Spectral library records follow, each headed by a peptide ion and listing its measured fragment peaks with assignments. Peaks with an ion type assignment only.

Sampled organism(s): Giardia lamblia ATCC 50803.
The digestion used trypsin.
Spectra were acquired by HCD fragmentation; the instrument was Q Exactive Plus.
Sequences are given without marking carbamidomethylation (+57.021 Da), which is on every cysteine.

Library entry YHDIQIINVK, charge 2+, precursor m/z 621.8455
  86.097 -- 58 [L/I immonium]
  87.056 -- 5 [N immonium]
  101.071 -- 3 [Q immonium]
  110.072 -- 28 [H immonium]
  129.102 -- 28 [y1-H2O]
  130.086 -- 14 [y1-NH3]
  136.076 -- 16 [Y immonium]
  147.113 -- 32 [y1]
  228.134 -- 8 [internal IN]
  242.150 -- 5 [internal IQ]
  246.181 -- 12 [y2]
  253.093 -- 12 [internal HD]
  273.134 -- 30 [a2]
  301.129 -- 100 [b2]
  341.217 -- 4 [internal IIN]
  343.197 -- 8 [y3-NH3]
  355.232 -- 3 [internal IQI]
  357.178 -- 15 [internal DIQ]
  360.223 -- 22 [y3]
  366.177 -- 2 [internal HDI]
  398.144 -- 3 [b3-H2O]
  416.156 -- 30 [b3]
  470.261 -- 14 [internal DIQI]
  473.307 -- 16 [y4]
  529.238 -- 6 [b4]
  531.802 -- 3 [y9-NH3 2+]
  540.313 -- 50 [y9 2+]
  586.393 -- 9 [y5]
  612.835 -- 8 [parent-H2O 2+]
  640.271 -- 2 [b5-NH3]
  657.297 -- 13 [b5]
  714.449 -- 10 [y6]
  742.383 -- 3 [a6]
  753.350 -- 2 [b6-NH3]
  770.382 -- 21 [b6]
  827.531 -- 15 [y7]
  883.464 -- 7 [b7]
  942.560 -- 54 [y8]
  997.507 -- 7 [b8]
Certainty: 99%